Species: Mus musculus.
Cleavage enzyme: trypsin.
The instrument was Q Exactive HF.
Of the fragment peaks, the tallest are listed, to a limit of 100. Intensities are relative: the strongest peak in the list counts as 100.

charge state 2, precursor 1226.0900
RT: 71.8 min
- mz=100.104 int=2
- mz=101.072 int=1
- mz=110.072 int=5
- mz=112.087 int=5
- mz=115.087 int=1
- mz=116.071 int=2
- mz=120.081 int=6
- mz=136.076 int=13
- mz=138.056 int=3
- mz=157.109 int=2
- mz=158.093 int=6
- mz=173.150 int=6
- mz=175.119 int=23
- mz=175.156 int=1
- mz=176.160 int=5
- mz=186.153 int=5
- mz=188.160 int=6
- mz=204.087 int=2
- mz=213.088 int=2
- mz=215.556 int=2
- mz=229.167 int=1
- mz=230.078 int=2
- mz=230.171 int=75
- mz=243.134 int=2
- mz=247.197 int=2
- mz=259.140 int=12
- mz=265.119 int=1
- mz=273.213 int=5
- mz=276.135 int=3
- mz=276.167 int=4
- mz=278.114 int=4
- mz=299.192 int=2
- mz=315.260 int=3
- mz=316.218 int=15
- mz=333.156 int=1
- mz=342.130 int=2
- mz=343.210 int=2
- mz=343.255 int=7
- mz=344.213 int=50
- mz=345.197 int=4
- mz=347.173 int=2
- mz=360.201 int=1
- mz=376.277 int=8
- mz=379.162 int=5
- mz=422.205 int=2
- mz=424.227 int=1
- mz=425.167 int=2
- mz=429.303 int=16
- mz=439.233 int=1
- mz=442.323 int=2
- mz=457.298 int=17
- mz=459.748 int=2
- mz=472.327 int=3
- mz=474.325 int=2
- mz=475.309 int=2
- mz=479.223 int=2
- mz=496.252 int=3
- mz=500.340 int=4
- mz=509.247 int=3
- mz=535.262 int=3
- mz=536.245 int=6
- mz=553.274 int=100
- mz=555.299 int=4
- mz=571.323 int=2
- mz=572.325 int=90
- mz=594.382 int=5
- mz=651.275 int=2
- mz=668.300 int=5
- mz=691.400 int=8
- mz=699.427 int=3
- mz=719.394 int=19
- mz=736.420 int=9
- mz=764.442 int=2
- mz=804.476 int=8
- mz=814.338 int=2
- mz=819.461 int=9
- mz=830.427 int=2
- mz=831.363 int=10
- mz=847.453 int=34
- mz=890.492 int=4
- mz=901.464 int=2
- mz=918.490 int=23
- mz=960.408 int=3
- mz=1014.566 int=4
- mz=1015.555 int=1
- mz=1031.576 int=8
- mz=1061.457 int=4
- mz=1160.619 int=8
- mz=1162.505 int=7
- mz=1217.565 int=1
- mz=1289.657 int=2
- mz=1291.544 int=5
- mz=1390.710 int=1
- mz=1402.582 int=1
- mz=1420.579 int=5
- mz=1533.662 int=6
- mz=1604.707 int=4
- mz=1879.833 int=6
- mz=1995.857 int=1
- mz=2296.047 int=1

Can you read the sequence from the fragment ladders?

Precursor record: m/z 1226.0900 | charge 2+ | neutral mass 2450.165 Da.

The y ladder begins at 19.018 (water plus a proton) and is read from the C-terminus:
y1 175.119: +156.101 = R
y2 276.167: +101.048 = T
y3 439.233: +163.066 = Y
y4 496.252: +57.019 = G
y5 553.274: +57.022 = G
y6 668.300: +115.026 = D
y7 831.363: +163.063 = Y
y8 960.408: +129.045 = E
y9 1061.457: +101.049 = T
y10 1162.505: +101.048 = T
y11 1291.544: +129.039 = E
y12 1420.579: +129.035 = E
y13 1533.662: +113.083 = L/I
y14 1604.707: +71.045 = A
y16 1879.833: +275.126 = possibly F + Q
Remaining mass between the last y ion and MH+: 571.34 = possibly R + W, after taking off the terminal +229.16

b series (read from the N-terminus; start 1.007, a proton):
b1 344.213: +343.206 = N with the terminal +229.16
b2 457.298: +113.085 = L/I
b3 572.325: +115.027 = D
b4 719.394: +147.069 = F
b5 847.453: +128.059 = Q
b6 918.490: +71.037 = A
b7 1031.576: +113.086 = L/I
b8 1160.619: +129.043 = E
b9 1289.657: +129.038 = E
b10 1390.710: +101.053 = T

(+229.16)-NLDFQALEETTEYDGGYTR, calculated mass 2450.144 Da, is the peptide that was matched. These steps cannot tell L from I.

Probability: 99%
Explained peaks: {"101.072": "immonium Q", "112.087": "immonium R-NH3", "120.081": "immonium F", "136.076": "immonium Y", "157.109": "y1-H2O", "158.093": "y1-NH3", "175.119": "y1", "230.078": "int(DGG)", "230.171": "intact tag", "243.134": "int(LE)", "259.140": "y2-NH3", "265.119": "int(YT)", "276.135": "int(FQ)", "276.167": "y2", "278.114": "int(GGY)", "316.218": "a1", "344.213": "b1", "347.173": "int(FQA)", "379.162": "int(GGYT)", "422.205": "y3-NH3", "429.303": "a2", "439.233": "y3", "457.298": "b2", "479.223": "y4-NH3", "496.252": "y4", "535.262": "y5-H2O", "536.245": "y5-NH3", "553.274": "y5", "555.299": "b3-NH3", "572.325": "b3", "651.275": "y6-NH3", "668.300": "y6", "691.400": "a4", "719.394": "b4", "814.338": "y7-NH3", "819.461": "a5", "830.427": "b5-NH3", "831.363": "y7", "847.453": "b5", "890.492": "a6", "901.464": "b6-NH3", "918.490": "b6", "960.408": "y8", "1031.576": "b7", "1061.457": "y9", "1160.619": "b8", "1162.505": "y10", "1217.565": "parent-NH3++", "1289.657": "b9", "1291.544": "y11", "1390.710": "b10", "1402.582": "y12-H2O", "1420.579": "y12", "1533.662": "y13", "1604.707": "y14", "1879.833": "y16"}